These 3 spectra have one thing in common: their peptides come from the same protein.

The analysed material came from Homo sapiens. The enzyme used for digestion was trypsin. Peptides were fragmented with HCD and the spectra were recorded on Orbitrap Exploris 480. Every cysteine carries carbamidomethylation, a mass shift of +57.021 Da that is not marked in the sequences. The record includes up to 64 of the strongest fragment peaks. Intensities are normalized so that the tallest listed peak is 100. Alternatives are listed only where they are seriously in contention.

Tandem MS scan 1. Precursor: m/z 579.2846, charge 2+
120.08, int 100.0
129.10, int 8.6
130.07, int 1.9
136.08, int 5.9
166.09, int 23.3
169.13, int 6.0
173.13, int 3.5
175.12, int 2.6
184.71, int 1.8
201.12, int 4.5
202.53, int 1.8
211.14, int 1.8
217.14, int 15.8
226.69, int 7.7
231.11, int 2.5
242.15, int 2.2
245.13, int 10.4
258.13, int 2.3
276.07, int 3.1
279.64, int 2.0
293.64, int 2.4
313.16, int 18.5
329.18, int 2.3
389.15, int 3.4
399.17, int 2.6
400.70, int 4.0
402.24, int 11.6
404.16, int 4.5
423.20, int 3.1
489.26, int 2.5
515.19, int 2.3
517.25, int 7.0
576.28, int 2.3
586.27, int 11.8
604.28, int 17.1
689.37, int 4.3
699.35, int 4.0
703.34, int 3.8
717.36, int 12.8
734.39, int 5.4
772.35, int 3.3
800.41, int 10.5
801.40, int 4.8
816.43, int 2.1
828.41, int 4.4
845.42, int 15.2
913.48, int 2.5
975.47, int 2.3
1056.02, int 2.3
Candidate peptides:
#1 KCDISLQFF: near certain, 99%
Peak annotations:
166.09 → y1
313.16 → y2
404.16 → b3
604.28 → b5
717.36 → b6
845.42 → b7
423.20 → y3-H2O
586.27 → b5-H2O
293.64 → b5-H2O 2+
699.35 → b6-H2O
975.47 → b8-NH3
173.13 → internal IS-CO
201.12 → internal IS
242.15 → internal LQ
276.07 → internal CD
329.18 → internal SLQ
389.15 → internal CDI
120.08 → Imm-F

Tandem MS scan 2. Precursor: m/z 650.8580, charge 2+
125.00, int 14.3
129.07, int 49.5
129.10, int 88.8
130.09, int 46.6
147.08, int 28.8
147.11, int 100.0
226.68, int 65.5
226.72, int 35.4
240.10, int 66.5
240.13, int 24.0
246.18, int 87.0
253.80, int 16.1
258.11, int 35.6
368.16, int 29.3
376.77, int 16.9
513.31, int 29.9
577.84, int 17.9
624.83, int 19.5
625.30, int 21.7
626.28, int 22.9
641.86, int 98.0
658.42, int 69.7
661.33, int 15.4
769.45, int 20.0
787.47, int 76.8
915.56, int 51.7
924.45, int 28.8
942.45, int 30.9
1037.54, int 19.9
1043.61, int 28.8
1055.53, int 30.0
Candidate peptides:
#1 EQQKEGLEIVK: near certain, 99%
Peak annotations:
147.11 → y1
246.18 → y2
658.42 → y6
787.47 → y7
915.56 → y8
1043.61 → y9
258.11 → b2
942.45 → b8
1055.53 → b9
129.10 → y1-H2O
130.09 → y1-NH3
769.45 → y7-H2O
513.31 → y9-H2O 2+
240.10 → b2-H2O
368.16 → b3-H2O
625.30 → b5-H2O
626.28 → b5-NH3
924.45 → b8-H2O
1037.54 → b9-H2O
641.86 → precursor-H2O 2+

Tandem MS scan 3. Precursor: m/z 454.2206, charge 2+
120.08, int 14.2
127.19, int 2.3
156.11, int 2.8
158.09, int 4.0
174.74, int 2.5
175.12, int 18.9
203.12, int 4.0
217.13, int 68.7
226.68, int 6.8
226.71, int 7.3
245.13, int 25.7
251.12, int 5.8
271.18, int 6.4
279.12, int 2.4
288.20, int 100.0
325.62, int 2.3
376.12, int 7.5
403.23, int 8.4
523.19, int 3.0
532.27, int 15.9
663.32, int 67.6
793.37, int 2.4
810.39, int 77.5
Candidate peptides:
#1 PFMEDLR: near certain, 99%
Peak annotations:
175.12 → y1
288.20 → y2
403.23 → y3
532.27 → y4
663.32 → y5
810.39 → y6
245.13 → b2
158.09 → y1-NH3
271.18 → y2-NH3
217.13 → a2
251.12 → internal FM-CO
279.12 → internal FM
376.12 → internal MED
523.19 → internal FMED
120.08 → Imm-F

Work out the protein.
X-ray repair cross-complementing protein 5 (XRCC5, P13010).

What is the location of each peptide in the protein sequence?
KCDISLQFF (156-164), EQQKEGLEIVK (199-209), PFMEDLR (425-431).

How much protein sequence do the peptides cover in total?
Coverage by residue: 27 of 732 (4%).